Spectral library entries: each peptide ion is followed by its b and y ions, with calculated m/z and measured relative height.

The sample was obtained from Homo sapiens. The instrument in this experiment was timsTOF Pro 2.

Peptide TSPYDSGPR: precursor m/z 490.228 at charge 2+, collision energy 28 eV
- 791.368 100 y7
- 531.252 78 y5
- 694.315 73 y6
- 878.400 66 y8
- 416.225 60 y4
- 564.230 40 b5

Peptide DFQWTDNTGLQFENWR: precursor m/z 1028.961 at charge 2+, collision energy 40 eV
- 577.241 100 b4
- 361.198 99 y2
- 391.161 78 b3
- 751.352 71 y5
- 678.288 61 b5
- 475.241 60 y3
- 879.411 60 y6
- 1008.406 54 b8
- 1480.682 54 y12
- 992.495 53 y7
- 1049.516 50 y8
- 1178.511 50 b10
- 1306.570 48 b11
- 604.284 43 y4
- 793.315 43 b6
- 263.103 41 b2
- 1065.427 41 b9
- 1150.564 39 y9
- 907.358 36 b7
- 1264.607 11 y10
- 1582.681 11 b13

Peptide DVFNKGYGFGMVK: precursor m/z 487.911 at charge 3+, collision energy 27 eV
- 550.781 100 y10(2+)
- 434.243 79 y4
- 476.214 69 b4
- 638.333 69 y6
- 624.316 67 y11(2+)
- 986.513 56 y9
- 1085.505 53 b10
- 493.760 50 y9(2+)
- 858.418 47 y8
- 604.309 47 b5
- 581.312 44 y5
- 661.330 39 b6
- 801.396 24 y7
- 246.181 9 y2

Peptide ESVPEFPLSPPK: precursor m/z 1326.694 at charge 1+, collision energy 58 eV
- 341.218 100 y3
- 542.246 86 b5
- 786.367 63 b7
- 638.387 58 y6
- 428.250 52 y4
- 689.314 48 b6
- 1011.551 43 y9
- 1197.651 41 y11
- 1083.536 40 b10
- 785.456 33 y7
- 899.451 28 b8
- 986.483 21 b9

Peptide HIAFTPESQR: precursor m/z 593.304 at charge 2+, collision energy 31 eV
- 935.458 100 y8
- 390.210 58 y3
- 864.421 46 y7
- 322.187 43 b3
- 616.305 39 y5
- 251.150 27 b2
- 717.353 27 y6
- 796.399 23 b7
- 570.303 22 b5
- 469.256 20 b4
- 1048.542 12 y9
- 519.252 10 y4

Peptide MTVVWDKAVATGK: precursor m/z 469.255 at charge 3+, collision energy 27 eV
- 637.859 100 y12(2+)
- 537.801 85 y10(2+)
- 587.335 81 y11(2+)
- 975.526 71 y9
- 488.267 67 y9(2+)
- 789.446 59 y8
- 674.420 48 y7
- 475.287 46 y5
- 395.227 46 y8(2+)
- 551.292 42 b10(2+)
- 931.471 42 b8
- 431.232 41 b4
- 630.326 39 b12(2+)
- 1074.594 39 y10
- 546.325 38 y6
- 305.182 37 y3
- 204.134 33 y2
- 466.239 31 b8(2+)
- 376.219 27 y4

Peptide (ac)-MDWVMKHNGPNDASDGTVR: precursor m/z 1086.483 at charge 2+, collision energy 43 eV
- 1088.497 100 y11
- 475.165 89 b3
- 574.233 74 b4
- 1339.599 45 y13
- 1467.693 28 y14
- 705.353 26 y7

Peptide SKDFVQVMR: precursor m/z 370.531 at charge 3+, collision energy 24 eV
- 533.286 100 y4
- 478.230 42 b4
- 405.228 34 y3
- 577.298 33 b5
- 216.134 27 b2
- 331.161 26 b3
- 306.159 22 y2
- 632.355 22 y5
- 705.357 17 b6
- 779.423 16 y6
- 804.425 15 b7
- 894.450 15 y7